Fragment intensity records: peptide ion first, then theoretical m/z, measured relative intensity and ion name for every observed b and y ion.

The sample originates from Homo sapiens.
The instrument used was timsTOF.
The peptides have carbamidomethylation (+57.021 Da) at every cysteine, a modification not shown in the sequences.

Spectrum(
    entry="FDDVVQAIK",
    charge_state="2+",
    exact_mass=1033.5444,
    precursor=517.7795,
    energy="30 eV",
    MZ=[263.103, 331.234, 378.130, 459.293, 558.361, 657.429, 704.325, 772.456, 775.362, 887.483],
    rel_int=[64, 48, 85, 32, 100, 38, 47, 48, 69, 17],
    assignment=["b2", "y3", "b3", "y4", "y5", "y6", "b6", "y7", "b7", "y8"]
)

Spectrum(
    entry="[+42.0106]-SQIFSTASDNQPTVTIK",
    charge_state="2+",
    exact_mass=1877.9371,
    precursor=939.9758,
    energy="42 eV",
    MZ=[258.108, 361.245, 371.193, 460.313, 518.261, 658.413, 777.378, 864.410, 1102.574, 1173.611, 1508.759],
    rel_int=[100, 32, 17, 49, 60, 76, 46, 46, 30, 50, 41],
    assignment=["b2", "y3", "b3", "y4", "b4", "y6", "b7", "b8", "y10", "y11", "y14"]
)

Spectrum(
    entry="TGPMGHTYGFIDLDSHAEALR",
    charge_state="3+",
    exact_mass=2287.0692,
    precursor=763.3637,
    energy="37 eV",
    MZ=[288.203, 348.693, 359.240, 392.209, 444.191, 488.283, 506.265, 559.320, 581.250, 620.320, 639.285, 682.298, 696.379, 783.411, 803.897, 845.361, 898.438, 922.950, 951.461, 1000.944, 1011.522, 1049.451, 1094.018, 1126.549, 1162.535, 1277.562, 1390.646],
    rel_int=[50, 61, 71, 74, 51, 46, 34, 22, 17, 72, 100, 54, 32, 50, 62, 53, 36, 54, 66, 90, 19, 46, 46, 30, 45, 26, 28],
    assignment=["y2", "y6++", "y3", "y7++", "b5", "y4", "y9++", "y5", "b6", "y11++", "b12++", "b7", "y6", "y7", "y14++", "b8", "y8", "y16++", "y17++", "b19++", "y9", "b10", "y20++", "y10", "b11", "b12", "b13"]
)

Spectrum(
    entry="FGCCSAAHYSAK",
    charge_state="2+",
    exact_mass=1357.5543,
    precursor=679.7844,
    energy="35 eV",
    MZ=[305.182, 365.128, 468.245, 525.158, 605.304, 612.190, 676.341, 747.378, 754.265, 834.410, 891.324, 994.441, 1054.387, 1141.419, 1154.472, 1211.493, 1212.456],
    rel_int=[64, 97, 100, 77, 50, 60, 84, 93, 24, 29, 54, 70, 42, 67, 45, 42, 56],
    assignment=["y3", "b3", "y4", "b4", "y5", "b5", "y6", "y7", "b7", "y8", "b8", "y9", "b9", "b10", "y10", "y11", "b11"]
)

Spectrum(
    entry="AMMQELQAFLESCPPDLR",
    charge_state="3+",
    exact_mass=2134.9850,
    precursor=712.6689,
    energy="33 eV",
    MZ=[288.203, 299.171, 403.230, 462.184, 500.283, 543.766, 591.227, 597.336, 704.311, 757.366, 773.390, 832.369, 844.398, 903.406, 973.441, 1050.475, 1086.525, 1292.601, 1304.630],
    rel_int=[48, 68, 44, 24, 57, 39, 48, 85, 21, 37, 40, 40, 100, 24, 48, 49, 28, 23, 28],
    assignment=["y2", "y5++", "y3", "b4", "y4", "y9++", "b5", "y5", "b6", "y6", "y13++", "b7", "y7", "b8", "y8", "b9", "y9", "b11", "y11"]
)

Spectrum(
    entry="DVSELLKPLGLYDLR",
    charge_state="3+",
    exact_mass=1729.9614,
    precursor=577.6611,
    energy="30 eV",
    MZ=[288.203, 302.135, 403.230, 431.177, 537.819, 544.261, 566.293, 594.361, 650.903, 657.345, 664.877, 715.424, 736.399, 758.940, 785.440, 849.483, 882.493, 946.536, 1074.631],
    rel_int=[84, 69, 58, 99, 100, 90, 43, 98, 81, 52, 90, 46, 53, 88, 36, 69, 36, 87, 28],
    assignment=["y2", "b3", "y3", "b4", "y9++", "b5", "y4", "y10++", "y11++", "b6", "b12++", "y12++", "y6", "y13++", "b7", "y7", "b8", "y8", "y9"]
)